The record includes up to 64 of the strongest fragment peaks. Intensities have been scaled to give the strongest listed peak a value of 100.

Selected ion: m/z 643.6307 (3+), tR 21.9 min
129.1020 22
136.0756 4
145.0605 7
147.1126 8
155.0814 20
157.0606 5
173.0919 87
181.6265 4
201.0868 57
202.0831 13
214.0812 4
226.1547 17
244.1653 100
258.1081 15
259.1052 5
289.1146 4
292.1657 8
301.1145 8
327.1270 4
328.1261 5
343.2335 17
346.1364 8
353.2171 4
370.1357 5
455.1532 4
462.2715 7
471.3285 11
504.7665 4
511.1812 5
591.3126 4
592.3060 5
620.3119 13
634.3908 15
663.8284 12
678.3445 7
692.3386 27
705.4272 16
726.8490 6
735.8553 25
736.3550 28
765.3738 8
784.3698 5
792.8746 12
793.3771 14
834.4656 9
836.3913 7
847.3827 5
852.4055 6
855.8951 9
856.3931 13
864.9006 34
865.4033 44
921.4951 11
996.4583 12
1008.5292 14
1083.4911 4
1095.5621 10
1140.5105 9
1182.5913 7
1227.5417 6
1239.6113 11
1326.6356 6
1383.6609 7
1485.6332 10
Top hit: AEGSNSGSGSSSSEAYKVPK
Confidence: confident, 99%
Mods: none
Elemental formula: C78H125N23O34
Calculated monoisotopic mass: 1927.8759 Da
Intensity explained: 85%
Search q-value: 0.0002
Termini: one end was not made by the enzyme
Residues the ladder does not order: A1-E2
Interpreted peaks: {"y1-18": 129.1020, "Y immonium": 136.0756, "internal GS": 145.0605, "y1": 147.1126, "a2": 173.0919, "b2": 201.0868, "internal SN": 202.0831, "y2-18": 226.1547, "y2": 244.1653, "b3": 258.1081, "internal GSN": 259.1052, "internal SNS": 289.1146, "internal YK": 292.1657, "b4-18": 327.1270, "y3": 343.2335, "internal GSNS": 346.1364, "y6^2+": 353.2171, "internal AYKV": 462.2715, "y4": 471.3285, "y9^2+": 504.7665, "y12^2+": 620.3119, "y5": 634.3908, "y13^2+": 663.8284, "y14^2+": 692.3386, "y6": 705.4272, "y15-18^2+": 726.8490, "y15^2+": 735.8553, "y15^2+ isotope": 736.3550, "y16-17^2+": 784.3698, "y16^2+": 792.8746, "y16^2+ isotope": 793.3771, "y7": 834.4656, "y17^2+": 836.3913, "y18-18^2+": 855.8951, "y18-17^2+": 856.3931, "y18^2+": 864.9006, "y18^2+ isotope": 865.4033, "y8": 921.4951, "y9": 1008.5292, "y10": 1095.5621, "y11": 1182.5913, "y12": 1239.6113, "y13": 1326.6356, "y14": 1383.6609}

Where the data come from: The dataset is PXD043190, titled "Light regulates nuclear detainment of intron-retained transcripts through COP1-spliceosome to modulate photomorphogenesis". The sample is from Arabidopsis thaliana. Recorded for this sample: genotype: DCS2 overexpression (YFP tag); treatment: immunoprecipitation bait DCS2 (YFP tag). Cleaved with trypsin. Instrument and fragmentation method: Orbitrap Fusion, HCD.